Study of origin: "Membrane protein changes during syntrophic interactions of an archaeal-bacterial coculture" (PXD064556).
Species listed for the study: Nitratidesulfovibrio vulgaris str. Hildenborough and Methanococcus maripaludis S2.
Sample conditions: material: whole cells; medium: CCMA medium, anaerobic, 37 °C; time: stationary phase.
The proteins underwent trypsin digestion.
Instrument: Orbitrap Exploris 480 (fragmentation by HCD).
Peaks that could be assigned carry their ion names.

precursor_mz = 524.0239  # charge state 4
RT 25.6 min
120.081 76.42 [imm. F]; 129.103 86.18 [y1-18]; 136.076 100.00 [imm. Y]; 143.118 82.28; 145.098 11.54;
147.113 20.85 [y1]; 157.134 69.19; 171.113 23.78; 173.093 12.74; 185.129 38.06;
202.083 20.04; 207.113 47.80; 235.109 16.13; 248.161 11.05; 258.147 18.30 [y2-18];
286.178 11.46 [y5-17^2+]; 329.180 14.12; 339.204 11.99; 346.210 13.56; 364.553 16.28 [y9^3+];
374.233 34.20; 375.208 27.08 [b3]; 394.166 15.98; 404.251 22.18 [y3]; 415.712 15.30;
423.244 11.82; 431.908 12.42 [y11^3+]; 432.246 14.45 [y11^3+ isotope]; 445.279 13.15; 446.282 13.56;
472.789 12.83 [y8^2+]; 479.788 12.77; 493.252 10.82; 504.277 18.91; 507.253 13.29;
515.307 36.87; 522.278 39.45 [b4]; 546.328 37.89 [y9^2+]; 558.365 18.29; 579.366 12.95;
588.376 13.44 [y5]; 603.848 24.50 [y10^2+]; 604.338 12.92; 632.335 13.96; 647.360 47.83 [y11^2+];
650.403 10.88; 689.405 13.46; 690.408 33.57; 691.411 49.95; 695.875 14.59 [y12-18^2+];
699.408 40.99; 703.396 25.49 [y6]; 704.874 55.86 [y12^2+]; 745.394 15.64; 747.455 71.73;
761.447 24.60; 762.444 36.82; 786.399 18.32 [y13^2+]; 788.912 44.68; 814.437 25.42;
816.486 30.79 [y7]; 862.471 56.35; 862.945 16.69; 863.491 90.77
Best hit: M[+15.9949]KVFYDSDFKLDALKEK (firm)
Chemical formula: C96H149N21O29S
Theoretical neutral mass: 2092.0551 Da
Bonds covered: 12 of 16
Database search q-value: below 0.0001
Organism: Methanococcus maripaludis
Another precursor seems to contribute: ALTAMLVQAK, charge 2, m/z 523.31; its peaks: 185.129 (b2), 346.210 (y3), 445.279 (y4), 558.365 (y5), 689.405 (y6)